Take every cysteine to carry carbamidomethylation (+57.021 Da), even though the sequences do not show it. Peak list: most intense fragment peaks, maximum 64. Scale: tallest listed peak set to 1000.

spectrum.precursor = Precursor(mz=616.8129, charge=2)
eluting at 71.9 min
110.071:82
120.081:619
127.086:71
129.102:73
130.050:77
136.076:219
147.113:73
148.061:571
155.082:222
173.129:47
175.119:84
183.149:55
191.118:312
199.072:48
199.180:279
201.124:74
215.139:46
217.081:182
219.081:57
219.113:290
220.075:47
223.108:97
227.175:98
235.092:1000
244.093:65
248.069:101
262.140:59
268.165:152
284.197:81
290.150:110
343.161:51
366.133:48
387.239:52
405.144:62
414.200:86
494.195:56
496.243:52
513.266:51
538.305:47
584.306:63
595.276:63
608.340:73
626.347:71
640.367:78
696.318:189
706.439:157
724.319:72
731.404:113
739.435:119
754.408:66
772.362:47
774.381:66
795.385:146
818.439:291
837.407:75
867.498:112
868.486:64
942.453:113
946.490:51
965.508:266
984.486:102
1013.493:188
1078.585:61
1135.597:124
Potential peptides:
* IIGLDQVAGMSE: secure, 99%
Formula: C52H89N13O19S
Mass error: -0.5 ppm
Intensity explained: 34%
Bond coverage: 7 of 11
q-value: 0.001
Neutral mass: 1231.611 Da
Cleavage: one end was not made by the enzyme
Order taken from the database: L4-Q6, A8-G9
Ion assignments: y1-H2O = 130.050 | y1 = 148.061 | a2 = 199.180 | y2-H2O = 217.081 | b2 = 227.175 | y2 = 235.092 | b3 = 284.197 | int DQV = 343.161 | y3 = 366.133 | y4-H2O = 405.144 | int GLDQ = 414.200 | y5 = 494.195 | b6 = 640.367 | b7 = 739.435 | b9 = 867.498

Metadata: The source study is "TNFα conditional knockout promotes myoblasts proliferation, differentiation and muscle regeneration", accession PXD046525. Species of origin: Mus musculus. Sample conditions: material: primary myoblasts; genotype: floxed control (Tnf flox); time: 2 days differentiation; extract: nuclear protein fraction. Digestion was done with trypsin. Spectra were acquired by HCD fragmentation; the instrument was Orbitrap Exploris 480.